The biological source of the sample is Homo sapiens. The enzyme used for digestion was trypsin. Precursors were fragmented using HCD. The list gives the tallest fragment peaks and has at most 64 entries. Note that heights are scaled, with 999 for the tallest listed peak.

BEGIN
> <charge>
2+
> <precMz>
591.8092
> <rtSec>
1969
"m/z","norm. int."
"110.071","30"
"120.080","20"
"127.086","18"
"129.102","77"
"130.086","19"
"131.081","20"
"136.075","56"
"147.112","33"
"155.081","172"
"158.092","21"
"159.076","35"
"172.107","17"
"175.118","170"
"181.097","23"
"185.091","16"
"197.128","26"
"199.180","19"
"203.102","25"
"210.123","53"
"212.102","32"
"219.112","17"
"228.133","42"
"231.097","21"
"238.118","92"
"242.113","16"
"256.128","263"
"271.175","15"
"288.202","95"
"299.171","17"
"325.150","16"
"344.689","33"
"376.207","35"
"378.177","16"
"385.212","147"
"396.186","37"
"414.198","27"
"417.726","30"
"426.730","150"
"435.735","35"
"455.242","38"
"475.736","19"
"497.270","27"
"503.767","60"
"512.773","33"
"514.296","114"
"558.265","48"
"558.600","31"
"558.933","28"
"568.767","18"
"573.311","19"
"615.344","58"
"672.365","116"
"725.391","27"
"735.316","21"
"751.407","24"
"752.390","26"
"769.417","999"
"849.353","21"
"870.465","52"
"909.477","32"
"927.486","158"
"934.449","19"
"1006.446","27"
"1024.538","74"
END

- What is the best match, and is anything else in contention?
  {"ASPGTPGTPELR": "near certain"}

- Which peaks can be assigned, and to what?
  127.086 [PG-CO internal]; 131.081 [a2]; 155.081 [PG internal]; 158.092 [y1-NH3]; 159.076 [b2]; 175.118 [y1]; 185.091 [SP internal]; 228.133 [a3]; 238.118 [b3-H2O]; 242.113 [SPG internal]; 256.128 [b3]; 271.175 [y2-NH3]; 288.202 [y2]; 376.207 [y7-H2O++]; 385.212 [y7++]; 396.186 [b5-H2O]; 414.198 [b5]; 426.730 [y8-H2O++]; 435.735 [y8++]; 455.242 [y9-H2O++]; 497.270 [y4-NH3]; 503.767 [y10-H2O++]; 512.773 [y10++]; 514.296 [y4]; 615.344 [y5]; 672.365 [y6]; 751.407 [y7-H2O]; 752.390 [y7-NH3]; 769.417 [y7]; 870.465 [y8]; 909.477 [y9-H2O]; 927.486 [y9]; 1024.538 [y10]

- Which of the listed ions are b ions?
  b2, b3 and b5.

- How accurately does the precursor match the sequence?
  The calculated m/z is 591.8093, so the error is -0.2 ppm.